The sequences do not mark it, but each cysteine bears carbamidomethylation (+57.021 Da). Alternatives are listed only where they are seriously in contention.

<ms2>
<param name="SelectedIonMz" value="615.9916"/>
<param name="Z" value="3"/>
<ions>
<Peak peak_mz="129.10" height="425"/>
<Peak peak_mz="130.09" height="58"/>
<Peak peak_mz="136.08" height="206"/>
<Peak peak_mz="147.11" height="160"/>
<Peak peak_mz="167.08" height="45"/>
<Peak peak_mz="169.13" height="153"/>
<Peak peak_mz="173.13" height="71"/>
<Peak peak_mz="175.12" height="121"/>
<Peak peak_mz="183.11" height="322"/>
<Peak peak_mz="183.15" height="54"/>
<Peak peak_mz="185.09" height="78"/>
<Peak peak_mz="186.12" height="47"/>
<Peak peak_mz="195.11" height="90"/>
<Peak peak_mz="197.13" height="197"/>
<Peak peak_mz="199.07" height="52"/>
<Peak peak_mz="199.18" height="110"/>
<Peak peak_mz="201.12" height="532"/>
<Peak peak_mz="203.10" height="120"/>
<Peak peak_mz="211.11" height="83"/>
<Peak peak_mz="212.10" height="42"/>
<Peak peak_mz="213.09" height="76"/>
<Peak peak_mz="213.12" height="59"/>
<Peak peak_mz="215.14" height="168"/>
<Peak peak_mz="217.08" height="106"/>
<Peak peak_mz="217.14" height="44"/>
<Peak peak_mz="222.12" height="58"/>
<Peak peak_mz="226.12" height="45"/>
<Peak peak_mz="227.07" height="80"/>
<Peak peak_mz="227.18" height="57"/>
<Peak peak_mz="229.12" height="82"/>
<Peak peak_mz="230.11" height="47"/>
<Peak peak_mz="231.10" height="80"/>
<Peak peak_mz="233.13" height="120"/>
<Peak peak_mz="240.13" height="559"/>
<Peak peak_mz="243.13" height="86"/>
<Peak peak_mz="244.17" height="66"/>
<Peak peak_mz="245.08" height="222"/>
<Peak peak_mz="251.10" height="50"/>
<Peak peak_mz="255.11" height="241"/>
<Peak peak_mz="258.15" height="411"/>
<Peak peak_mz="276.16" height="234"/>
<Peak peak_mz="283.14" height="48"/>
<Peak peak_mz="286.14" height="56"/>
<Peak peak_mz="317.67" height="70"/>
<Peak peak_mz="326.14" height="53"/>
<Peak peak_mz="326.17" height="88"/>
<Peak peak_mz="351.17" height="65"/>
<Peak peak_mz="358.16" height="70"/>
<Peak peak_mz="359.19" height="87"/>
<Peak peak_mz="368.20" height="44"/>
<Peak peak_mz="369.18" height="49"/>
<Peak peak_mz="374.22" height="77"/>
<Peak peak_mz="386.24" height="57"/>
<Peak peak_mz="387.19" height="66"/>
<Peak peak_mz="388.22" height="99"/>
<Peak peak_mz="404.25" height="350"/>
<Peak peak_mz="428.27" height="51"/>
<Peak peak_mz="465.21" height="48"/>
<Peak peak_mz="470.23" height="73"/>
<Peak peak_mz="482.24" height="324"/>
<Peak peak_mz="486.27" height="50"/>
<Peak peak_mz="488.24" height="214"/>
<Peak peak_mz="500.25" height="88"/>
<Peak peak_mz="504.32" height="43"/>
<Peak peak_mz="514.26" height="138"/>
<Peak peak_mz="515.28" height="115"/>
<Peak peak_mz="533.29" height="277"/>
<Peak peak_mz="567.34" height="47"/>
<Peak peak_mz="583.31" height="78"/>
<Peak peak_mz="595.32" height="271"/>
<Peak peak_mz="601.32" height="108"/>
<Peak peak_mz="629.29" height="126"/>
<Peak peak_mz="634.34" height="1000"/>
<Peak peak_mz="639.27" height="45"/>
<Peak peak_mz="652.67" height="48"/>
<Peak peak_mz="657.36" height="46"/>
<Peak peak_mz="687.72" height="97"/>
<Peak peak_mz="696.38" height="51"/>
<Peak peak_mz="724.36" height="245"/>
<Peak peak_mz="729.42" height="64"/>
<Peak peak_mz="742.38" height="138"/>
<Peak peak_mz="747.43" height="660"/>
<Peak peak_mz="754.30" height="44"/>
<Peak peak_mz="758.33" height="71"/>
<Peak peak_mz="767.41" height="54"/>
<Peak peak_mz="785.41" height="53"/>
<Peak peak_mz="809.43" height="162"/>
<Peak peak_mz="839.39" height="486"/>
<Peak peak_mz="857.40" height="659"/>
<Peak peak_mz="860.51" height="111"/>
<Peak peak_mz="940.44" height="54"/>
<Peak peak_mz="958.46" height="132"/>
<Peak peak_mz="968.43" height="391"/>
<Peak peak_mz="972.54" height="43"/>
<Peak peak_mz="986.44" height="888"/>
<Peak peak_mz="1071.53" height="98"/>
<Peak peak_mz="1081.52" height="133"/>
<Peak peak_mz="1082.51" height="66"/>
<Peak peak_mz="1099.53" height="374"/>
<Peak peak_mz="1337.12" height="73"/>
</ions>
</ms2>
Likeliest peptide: EVDRLEDELLTEKEK
Reliability: confident
Lower-ranked matches: none
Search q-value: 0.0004 | Measured neutral mass: 1844.953 Da | Residues the ladder does not order: E1-V2, D3-R4, L5-E6
Fragment matches: 129.10 y1-H2O, 130.09 y1-NH3, 147.11 y1, 197.13 int. LT-H2O, 199.18 int. LL-CO, 201.12 a2, 203.10 int. TE-CO, 211.11 b2-H2O, 213.09 int. TE-H2O, 215.14 int. LT, 217.08 int. ED-CO, 227.07 int. ED-H2O, 227.18 int. LL, 229.12 b2, 231.10 int. TE, 243.13 int. LE, 245.08 int. ED, 258.15 y2-H2O, 276.16 y2, 317.67 y5^2+, 326.14 b3-H2O, 358.16 int. LED, 359.19 int. TEK, 369.18 int. EKE-H2O, 374.22 y6^2+, 386.24 y3-H2O, 387.19 int. EKE, 404.25 y3, 482.24 b4-H2O, 486.27 y8-H2O^2+, 488.24 int. TEKE, 500.25 b4, 514.26 int. DRLE, 515.28 y4-H2O, 533.29 y4, 595.32 b5-H2O, 634.34 y5, 724.36 b6-H2O, 729.42 y6-H2O, 742.38 b6, 747.43 y6, 809.43 y13^2+, 839.39 b7-H2O, 857.40 b7, 860.51 y7, 958.46 a8, 968.43 b8-H2O, 986.44 b8, 1071.53 a9, 1081.52 b9-H2O, 1082.51 b9-NH3, 1099.53 b9

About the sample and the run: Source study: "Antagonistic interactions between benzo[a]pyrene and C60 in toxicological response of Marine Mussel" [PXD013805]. Source organism: Mytilus galloprovincialis. Digestive gland homogenised in RIPA buffer; 100 µg protein digested by FASP with trypsin, STAGE-tip cleanup; nano RSLC separation, positive ESI on Orbitrap Velos Pro, data-dependent top-10 CID, label-free. Sample details: material: digestive gland. Proteolysis: trypsin. The instrument used was LTQ Orbitrap Velos.